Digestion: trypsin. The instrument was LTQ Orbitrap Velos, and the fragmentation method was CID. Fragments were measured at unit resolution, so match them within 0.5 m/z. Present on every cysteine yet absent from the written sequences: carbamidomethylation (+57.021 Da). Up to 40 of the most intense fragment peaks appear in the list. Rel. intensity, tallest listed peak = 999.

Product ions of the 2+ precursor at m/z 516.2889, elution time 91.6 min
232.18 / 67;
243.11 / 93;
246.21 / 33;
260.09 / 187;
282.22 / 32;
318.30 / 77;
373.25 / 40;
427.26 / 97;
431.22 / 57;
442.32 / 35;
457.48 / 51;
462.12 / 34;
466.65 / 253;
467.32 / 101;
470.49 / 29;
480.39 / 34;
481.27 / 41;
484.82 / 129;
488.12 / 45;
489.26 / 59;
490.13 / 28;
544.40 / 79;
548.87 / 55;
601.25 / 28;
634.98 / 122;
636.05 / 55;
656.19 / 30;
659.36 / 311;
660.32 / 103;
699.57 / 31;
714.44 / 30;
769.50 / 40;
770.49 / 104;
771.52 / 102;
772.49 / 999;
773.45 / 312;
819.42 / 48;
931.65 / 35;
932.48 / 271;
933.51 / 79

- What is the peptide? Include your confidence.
    VCLDIIYK(+8): very strong

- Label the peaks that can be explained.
  772.49 [y6], 773.45 [y6 M+1], 659.36 [y5], 932.48 [y7], 466.65 [y7++], 260.09 [b2], 660.32 [y5 M+1], 243.11 [b2-NH3], 933.51 [y7 M+1], 544.40 [y4], 318.30 [y2], 232.18 [a2], 431.22 [y3], 488.12 [b4], 373.25 [b3], 714.44 [b6], 601.25 [b5]

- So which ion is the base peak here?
  mz=772.49; ion=y6; description=the last 6 residues (LDIIYK), charge 1+

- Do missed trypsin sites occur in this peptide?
  Missed cleavages: none.

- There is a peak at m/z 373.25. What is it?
  m/z 373.25 = b3; the first 3 residues (VCL), charge 1+.